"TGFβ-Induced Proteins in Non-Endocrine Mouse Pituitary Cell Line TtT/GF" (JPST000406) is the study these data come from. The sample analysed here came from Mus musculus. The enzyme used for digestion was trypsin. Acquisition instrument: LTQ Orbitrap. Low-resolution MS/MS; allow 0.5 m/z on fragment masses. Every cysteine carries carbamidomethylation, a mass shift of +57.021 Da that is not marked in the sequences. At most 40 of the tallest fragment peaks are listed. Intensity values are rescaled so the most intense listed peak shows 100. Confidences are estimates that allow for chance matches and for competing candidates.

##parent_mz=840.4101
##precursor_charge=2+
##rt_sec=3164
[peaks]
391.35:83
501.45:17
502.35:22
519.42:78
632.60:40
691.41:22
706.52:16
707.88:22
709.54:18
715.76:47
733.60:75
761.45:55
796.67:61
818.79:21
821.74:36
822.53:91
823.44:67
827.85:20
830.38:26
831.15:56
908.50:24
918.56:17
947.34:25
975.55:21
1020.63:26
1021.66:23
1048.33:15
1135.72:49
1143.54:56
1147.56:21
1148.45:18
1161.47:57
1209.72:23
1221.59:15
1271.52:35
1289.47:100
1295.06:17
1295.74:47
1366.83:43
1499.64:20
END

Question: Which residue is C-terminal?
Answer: R, arginine.

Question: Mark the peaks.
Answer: 391.35 -> y3 +PLR(+6), 519.42 -> y4 +Q, 632.60 -> y5 +L, 733.60 -> y6 +T, 975.55 -> y8 +EL, 1135.72 -> y9 +C, 1295.74 -> y10 +C, 1366.83 -> y11 +A, 947.34 -> b8, 1048.33 -> b9 +T, 1161.47 -> b10 +L, 1289.47 -> b11 +Q, 1499.64 -> b13 +PL, 501.45 -> y4-H2O, 502.35 -> y4-NH3, 1143.54 -> b10-H2O, 1271.52 -> b11-H2O, 831.15 -> precursor-H2O^2

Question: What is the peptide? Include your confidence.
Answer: SPEACCELTLQPLR(+6) - confident, 99%

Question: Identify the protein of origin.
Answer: Uroporphyrinogen decarboxylase (Urod, P70697), residues 61 to 74.

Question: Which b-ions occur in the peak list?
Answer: b8, b9, b10, b11 and b13.

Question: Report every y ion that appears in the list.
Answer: y3, y4, y5, y6, y8, y9, y10 and y11.

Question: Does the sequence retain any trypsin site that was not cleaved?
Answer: None present.